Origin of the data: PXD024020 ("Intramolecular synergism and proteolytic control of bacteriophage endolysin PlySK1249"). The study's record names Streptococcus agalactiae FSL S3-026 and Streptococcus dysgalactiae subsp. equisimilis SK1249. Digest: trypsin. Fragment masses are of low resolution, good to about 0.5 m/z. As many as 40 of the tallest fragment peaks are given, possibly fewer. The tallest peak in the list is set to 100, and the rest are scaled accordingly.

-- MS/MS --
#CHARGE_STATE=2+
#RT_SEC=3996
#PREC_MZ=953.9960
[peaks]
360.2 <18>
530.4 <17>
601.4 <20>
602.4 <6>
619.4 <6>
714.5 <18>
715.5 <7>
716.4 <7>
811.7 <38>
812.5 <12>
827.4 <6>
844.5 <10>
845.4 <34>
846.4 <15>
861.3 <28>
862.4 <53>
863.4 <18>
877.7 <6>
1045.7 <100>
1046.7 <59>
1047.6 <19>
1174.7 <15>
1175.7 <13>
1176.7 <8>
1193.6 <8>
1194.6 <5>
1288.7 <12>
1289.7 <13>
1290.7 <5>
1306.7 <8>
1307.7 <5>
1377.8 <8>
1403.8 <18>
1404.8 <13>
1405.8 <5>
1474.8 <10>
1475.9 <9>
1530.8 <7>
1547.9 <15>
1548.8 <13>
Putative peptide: SVVFADNEPAYLAGIAAAK
Est. probability: 99%
Elemental formula: C87H135N21O27
Monoisotopic mass: 1905.9836 Da
Error: -3.2 ppm
Intensity explained: 92%
Bonds covered: 12 of 18
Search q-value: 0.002
Source protein: Membrane protein (tmpC_2, A0A0H1U3E5)
Protein positions: 139-157
Measured neutral mass: 1905.977 Da
Assignments: y4 at 360.2; y6 at 530.4; y7 at 601.4; y7 isotope at 602.4; b6 at 619.4; y8 at 714.5; b7-NH3 at 716.4; y16^2+ at 811.7; b8-H2O at 844.5; b8-NH3 at 845.4; b8-NH3 isotope at 846.4; y17^2+ at 861.3; b8 at 862.4; b8 isotope at 863.4; y9 at 877.7; y11 at 1045.7; y11 isotope at 1046.7; y12 at 1174.7; y12 isotope at 1175.7; b11 at 1193.6; b11 isotope at 1194.6; y13 at 1288.7; b12-NH3 at 1289.7; b12-NH3 isotope at 1290.7; b12 at 1306.7; b12 isotope at 1307.7; b13 at 1377.8; y14 at 1403.8; y14 isotope at 1404.8; y15 at 1474.8; y15 isotope at 1475.9; b15-NH3 at 1530.8; b15 at 1547.9; b15 isotope at 1548.8